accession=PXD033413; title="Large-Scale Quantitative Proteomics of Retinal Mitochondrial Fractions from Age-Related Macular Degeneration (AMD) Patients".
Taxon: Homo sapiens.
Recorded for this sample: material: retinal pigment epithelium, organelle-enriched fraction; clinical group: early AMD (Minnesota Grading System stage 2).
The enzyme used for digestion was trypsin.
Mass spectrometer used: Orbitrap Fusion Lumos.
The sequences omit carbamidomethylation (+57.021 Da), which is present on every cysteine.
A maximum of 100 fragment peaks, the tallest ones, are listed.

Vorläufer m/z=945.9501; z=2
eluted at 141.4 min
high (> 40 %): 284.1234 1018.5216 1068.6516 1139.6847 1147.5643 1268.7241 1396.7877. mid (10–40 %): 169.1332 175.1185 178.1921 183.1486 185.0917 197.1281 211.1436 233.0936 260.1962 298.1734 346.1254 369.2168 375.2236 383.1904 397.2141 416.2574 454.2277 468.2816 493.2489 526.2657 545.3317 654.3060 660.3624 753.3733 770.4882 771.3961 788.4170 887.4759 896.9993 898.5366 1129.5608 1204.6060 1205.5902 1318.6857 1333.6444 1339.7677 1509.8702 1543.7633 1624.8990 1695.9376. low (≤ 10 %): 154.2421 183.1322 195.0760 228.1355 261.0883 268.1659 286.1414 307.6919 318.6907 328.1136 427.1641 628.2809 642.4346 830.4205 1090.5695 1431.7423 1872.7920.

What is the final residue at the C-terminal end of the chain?
That is lysine (K).

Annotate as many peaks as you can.
a2 = 233.0936, y2 = 260.1962, b2 = 261.0883, int. DGI = 286.1414, int. SPL = 298.1734, y3 = 375.2236, b4-H2O = 427.1641, int. PLWE = 526.2657, y5 = 545.3317, y6 = 660.3624, y7-NH3 = 771.3961, y7 = 788.4170, y8 = 887.4759, y9 = 1018.5216, y10-H2O = 1129.5608, y10 = 1147.5643, y11 = 1333.6444, y13 = 1543.7633

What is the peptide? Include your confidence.
EMSPLWEMVQDGIDLK
Confidence: confident
Probably mixed in: VPADLGAEAGLQQLLGALR/2 at m/z 946.53, with y1 = 175.1185, b2 = 197.1281, b3 = 268.1659, b4 = 383.1904, b8 = 753.3733, y7 = 770.4882, y10 = 1068.6516, y11 = 1139.6847, y12 = 1268.7241, y13 = 1339.7677, y14 = 1396.7877, y15 = 1509.8702, y16 = 1624.8990, y17 = 1695.9376